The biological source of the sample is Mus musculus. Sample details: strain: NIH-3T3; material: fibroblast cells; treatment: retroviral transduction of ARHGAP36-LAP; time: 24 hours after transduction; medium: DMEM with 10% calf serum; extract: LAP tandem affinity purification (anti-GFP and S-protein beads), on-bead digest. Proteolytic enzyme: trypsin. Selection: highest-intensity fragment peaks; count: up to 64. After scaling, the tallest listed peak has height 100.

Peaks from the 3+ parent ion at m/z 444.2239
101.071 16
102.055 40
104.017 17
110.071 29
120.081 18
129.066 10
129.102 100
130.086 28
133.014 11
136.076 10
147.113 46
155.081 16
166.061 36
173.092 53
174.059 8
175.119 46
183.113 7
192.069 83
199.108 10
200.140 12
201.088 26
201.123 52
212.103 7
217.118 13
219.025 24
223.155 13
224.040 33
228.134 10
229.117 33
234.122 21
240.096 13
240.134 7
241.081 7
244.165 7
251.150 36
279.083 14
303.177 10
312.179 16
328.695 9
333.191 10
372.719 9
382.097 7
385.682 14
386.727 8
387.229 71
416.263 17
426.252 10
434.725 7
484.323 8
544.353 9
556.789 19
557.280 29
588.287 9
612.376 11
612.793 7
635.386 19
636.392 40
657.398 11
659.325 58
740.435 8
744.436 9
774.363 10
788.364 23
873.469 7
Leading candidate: AEQEEAEKLQR [very high]
Molecular formula: C54H91N17O22
Theoretical neutral mass: 1329.6525 Da
Intensity explained: 22%
Taxon: Mus musculus
Order not fixed by the main ion series: A1-E2, Q3-E4, A6-E7
What each peak is: a2 173.092, y1 175.119, imm. E 102.055, y9-NH3++ 557.280, b2 201.088, y9-H2O++ 556.789, y3 416.263, imm. Q 101.071, y2 303.177, y6++ 372.719, y5-NH3++ 328.695, y6 744.436, y4 544.353, y7 873.469